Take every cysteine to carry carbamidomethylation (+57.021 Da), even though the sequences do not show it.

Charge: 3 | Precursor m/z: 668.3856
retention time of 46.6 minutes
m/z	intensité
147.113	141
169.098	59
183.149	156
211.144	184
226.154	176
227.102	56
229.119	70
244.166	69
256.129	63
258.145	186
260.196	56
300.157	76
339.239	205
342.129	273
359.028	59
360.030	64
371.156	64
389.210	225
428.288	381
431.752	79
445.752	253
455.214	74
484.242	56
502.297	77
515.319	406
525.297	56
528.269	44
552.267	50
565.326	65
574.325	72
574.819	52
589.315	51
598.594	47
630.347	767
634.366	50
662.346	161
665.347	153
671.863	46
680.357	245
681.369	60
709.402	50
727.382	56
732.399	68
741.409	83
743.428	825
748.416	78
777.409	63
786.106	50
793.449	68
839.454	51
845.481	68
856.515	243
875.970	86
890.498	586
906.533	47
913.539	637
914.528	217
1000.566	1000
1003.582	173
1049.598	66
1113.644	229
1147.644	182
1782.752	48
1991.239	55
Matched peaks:
147.113 y(1)
260.196 y(2)
428.288 y(4)
515.319 y(5)
630.347 y(6)
743.428 y(7)
856.515 y(8)
913.539 y(9)
1000.566 y(10)
1113.644 y(11)
226.154 b(2)
339.239 b(3)
565.326 b(5)
680.357 b(6)
777.409 b(7)
389.210 b(7)++
890.498 b(8)
445.752 b(8)++
1003.582 b(9)
502.297 b(9)++
1147.644 b(11)
574.325 b(11)++
662.346 b(6)-H2O
169.098 int(PA)
183.149 int(LP-CO)
211.144 int(LP)
227.102 int(PE)
229.119 int(LD)
256.129 int(SPA)
258.145 int(LSG)
342.129 int(PED)
371.156 int(DSPA)
455.214 int(LPED)
552.267 int(PEDPL)
665.347 int(PEDPLL)
Best match: PKLPEDPLLSGLLDSPALK, firm, 99%
Share of listed intensity explained: 82% | Measured neutral mass: 2002.135 Da | Order taken from the database: P1-K2, P4-E5, P16-A17

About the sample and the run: Sample: Homo sapiens. Sample conditions: run type: fraction series; strain: Hep3B; material: cells; health: hepatocellular carcinoma; method: Q Exactive, data-dependent LC-MS/MS; fraction: fraction 13. Dissociation method: HCD.